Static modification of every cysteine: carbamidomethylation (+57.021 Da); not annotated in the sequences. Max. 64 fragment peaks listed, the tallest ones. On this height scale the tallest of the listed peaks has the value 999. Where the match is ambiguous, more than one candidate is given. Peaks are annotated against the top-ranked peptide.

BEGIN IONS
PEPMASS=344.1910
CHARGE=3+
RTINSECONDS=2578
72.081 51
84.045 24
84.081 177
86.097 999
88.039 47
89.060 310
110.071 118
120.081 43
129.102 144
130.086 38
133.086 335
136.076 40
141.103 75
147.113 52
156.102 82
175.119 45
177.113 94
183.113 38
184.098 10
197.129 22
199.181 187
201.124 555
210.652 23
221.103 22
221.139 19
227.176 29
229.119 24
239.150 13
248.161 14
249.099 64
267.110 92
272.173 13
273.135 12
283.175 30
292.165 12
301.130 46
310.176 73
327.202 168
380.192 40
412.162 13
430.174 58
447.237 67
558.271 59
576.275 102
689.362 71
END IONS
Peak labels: 84.045 immonium E-H2O; 84.081 immonium K-NH3; 86.097 immonium L/I; 88.039 a1; 110.071 immonium H; 129.102 y1-H2O; 130.086 y1-NH3; 136.076 immonium Y; 147.113 y1; 199.181 internal IL-CO; 201.124 a2; 227.176 internal IL; 229.119 b2; 249.099 internal EH-H2O; 267.110 internal EH; 273.135 internal HY-CO; 292.165 y2-H2O; 301.130 internal HY; 310.176 y2; 380.192 internal IEH; 412.162 internal EHY-H2O; 430.174 internal EHY; 447.237 y3; 558.271 y4-H2O; 576.275 y4; 689.362 y5
Possible peptides:
- DILIEHYK | 0.99
Calculated monoisotopic mass: 1029.5495 Da | Bonds covered: 6 of 7 | Neutral mass: 1029.551 Da | Residues whose order the peaks leave open: D1-I2

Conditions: The protein sample was treated with trypsin for digestion. Mass spectrometer used: Q Exactive.